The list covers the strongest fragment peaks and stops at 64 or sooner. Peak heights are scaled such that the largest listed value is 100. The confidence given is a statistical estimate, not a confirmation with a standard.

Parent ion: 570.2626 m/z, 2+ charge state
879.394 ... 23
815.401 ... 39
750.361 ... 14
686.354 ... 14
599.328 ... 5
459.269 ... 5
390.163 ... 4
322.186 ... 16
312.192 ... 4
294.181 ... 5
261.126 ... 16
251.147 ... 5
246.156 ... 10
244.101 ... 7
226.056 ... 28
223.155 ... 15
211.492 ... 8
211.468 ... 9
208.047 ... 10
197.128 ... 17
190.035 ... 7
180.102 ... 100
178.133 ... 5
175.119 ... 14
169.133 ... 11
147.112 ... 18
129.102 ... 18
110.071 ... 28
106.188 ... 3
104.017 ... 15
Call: LM(+15.99)ESGM(+15.99)NVAR (confidence 0.99)
Matched intensity: 31% | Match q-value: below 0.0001 | From protein: Pyruvate kinase (pyk, P80885) | Order not shown by the fragments: L1-M2, S4-M6, N7-V8
Interpreted peaks: y_1 = 175.12, b_2-CH4SO = 197.13, y_2 = 246.16, b_2 = 261.13, b_3 = 390.16, y_4 = 459.27, y_6-CH4SO = 599.33, y_7 = 750.36, y_8-CH4SO = 815.40, y_8 = 879.39

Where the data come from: Sampled organism(s): Bacillus subtilis subsp. subtilis str. 168. Conditions of this sample: strain: 168. Cleavage enzyme: trypsin. Spectra from Q Exactive.